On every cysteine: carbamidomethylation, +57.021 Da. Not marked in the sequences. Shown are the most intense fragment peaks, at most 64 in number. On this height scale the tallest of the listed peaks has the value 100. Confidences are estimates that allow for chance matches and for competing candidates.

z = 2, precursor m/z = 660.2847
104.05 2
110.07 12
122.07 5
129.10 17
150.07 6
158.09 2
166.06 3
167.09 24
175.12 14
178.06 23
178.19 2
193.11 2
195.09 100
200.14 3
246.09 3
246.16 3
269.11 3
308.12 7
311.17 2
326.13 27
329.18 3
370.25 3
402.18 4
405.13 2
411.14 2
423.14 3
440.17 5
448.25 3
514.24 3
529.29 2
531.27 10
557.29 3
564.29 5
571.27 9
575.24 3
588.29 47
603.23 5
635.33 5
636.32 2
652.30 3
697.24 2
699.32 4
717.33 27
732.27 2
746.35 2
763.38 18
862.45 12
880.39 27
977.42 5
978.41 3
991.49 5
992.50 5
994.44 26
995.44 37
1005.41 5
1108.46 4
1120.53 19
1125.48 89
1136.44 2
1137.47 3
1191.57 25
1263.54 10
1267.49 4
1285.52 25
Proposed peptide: GHMNYEGPGMAR (99%)
Modified residues: none | Elemental formula: C54H82N18O17S2 | Calculated mass: 1318.5547 Da | Intensity explained: 62% | Cleavages seen: 8 of 11 | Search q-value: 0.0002 | Residues the ladder does not order: G1-H2, P8-M10
Peak annotations:
104.05 → immonium M
110.07 → immonium H
158.09 → y1-NH3
167.09 → a2
175.12 → y1
195.09 → b2
246.09 → int. MN
246.16 → y2
269.11 → int. HM
308.12 → b3-H2O
326.13 → b3
423.14 → b4-NH3
440.17 → b4
514.24 → y5-NH3
531.27 → y5
571.27 → y6-NH3
575.24 → a5
588.29 → y6
603.23 → b5
699.32 → y7-H2O
717.33 → y7
732.27 → b6
880.39 → y8
994.44 → y9
1108.46 → y10-NH3
1125.48 → y10

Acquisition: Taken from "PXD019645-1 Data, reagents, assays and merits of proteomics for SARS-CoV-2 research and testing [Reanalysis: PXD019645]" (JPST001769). The peptides come from proteins digested with trypsin. The instrument was Orbitrap Fusion Lumos.